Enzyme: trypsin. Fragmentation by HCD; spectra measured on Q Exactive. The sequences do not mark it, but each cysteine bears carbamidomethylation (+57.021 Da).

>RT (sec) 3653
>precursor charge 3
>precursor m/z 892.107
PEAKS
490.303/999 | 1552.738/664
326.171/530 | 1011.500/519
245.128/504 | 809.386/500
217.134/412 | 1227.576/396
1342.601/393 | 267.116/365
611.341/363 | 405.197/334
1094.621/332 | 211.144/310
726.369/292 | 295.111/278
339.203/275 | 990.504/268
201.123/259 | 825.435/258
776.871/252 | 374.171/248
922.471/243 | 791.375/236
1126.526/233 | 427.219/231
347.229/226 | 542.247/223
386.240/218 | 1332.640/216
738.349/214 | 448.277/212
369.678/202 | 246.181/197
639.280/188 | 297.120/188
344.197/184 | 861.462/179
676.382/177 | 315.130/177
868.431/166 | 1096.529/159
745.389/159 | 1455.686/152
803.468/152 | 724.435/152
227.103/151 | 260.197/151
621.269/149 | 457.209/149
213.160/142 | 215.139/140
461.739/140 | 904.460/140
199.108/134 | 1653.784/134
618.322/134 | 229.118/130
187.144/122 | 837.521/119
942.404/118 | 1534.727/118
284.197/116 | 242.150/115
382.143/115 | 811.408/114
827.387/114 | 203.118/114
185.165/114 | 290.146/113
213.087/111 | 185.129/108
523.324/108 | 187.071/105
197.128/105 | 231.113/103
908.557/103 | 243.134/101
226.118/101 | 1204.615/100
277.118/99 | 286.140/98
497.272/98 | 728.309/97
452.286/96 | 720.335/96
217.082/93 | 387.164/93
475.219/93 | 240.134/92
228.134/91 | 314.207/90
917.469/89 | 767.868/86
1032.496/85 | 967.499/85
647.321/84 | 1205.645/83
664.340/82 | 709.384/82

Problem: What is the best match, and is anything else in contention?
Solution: {"M(ox)FSGSIVALVTPLDTDGEVDYTSLK": 0.99}

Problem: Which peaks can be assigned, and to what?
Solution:
mz,ion
1552.738,y14
326.171,int PLD
1011.500,y9
809.386,b8
1227.576,y11
1342.601,y12
267.116,a2
611.341,y5
726.369,y6
295.111,b2
825.435,y7
776.871,y14++
922.471,b9
791.375,b8-H2O
1126.526,y10
427.219,int TPLD
347.229,y3
542.247,int PLDTD
738.349,b7
448.277,y4
639.280,b6
745.389,b8-CH4SO
1455.686,y13
260.197,y2
621.269,b6-H2O
904.460,b9-H2O
1653.784,y15
1534.727,y14-H2O
284.197,int IVA
382.143,b3
231.113,b2-CH4SO
286.140,int GEV
720.335,b7-H2O
314.207,int LVT
767.868,y14-H2O++

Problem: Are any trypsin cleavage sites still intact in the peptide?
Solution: None present.

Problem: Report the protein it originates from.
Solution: 4-hydroxy-tetrahydrodipicolinate synthase (dapA, B6EJT2), residues 1 to 25.